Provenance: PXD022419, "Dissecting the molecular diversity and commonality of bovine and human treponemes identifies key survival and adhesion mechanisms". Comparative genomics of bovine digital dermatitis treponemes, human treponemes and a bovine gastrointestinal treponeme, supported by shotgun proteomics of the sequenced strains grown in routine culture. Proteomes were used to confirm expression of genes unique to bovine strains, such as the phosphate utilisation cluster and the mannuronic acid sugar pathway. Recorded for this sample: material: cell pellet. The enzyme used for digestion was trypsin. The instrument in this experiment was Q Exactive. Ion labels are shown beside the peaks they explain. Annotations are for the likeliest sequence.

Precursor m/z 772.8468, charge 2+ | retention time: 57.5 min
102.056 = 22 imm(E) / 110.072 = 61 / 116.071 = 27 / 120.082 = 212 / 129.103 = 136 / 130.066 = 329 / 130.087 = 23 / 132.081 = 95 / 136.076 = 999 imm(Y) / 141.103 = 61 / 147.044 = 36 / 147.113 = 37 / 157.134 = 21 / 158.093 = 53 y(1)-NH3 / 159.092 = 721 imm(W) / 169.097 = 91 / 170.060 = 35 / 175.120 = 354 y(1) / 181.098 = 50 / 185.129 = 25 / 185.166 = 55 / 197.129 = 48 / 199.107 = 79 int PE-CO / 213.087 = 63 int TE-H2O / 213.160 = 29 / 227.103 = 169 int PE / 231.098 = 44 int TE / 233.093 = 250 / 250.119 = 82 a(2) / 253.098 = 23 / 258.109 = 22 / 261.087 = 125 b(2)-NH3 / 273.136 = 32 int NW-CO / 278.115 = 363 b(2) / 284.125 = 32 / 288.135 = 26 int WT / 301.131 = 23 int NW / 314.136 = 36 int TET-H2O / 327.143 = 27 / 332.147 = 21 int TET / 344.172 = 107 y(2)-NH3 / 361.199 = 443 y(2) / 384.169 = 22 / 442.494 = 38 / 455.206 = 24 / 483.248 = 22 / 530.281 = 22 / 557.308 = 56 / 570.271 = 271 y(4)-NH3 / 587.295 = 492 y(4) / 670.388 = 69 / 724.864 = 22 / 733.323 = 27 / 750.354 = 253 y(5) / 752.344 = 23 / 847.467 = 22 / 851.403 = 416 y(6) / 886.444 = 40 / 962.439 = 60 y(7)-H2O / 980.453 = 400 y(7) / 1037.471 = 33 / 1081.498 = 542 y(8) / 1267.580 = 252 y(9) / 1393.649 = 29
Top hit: YNWTETYPEWR (confidence 0.99)
Modified residues: none; Chemical formula: C73H93N17O21; Theoretical neutral mass: 1543.6732 Da; Precursor mass error: +3.8 ppm; Intensity explained: 75%; Precursor neutral mass: 1543.679 Da; Order not shown by the fragments: Y1-N2, P8-E9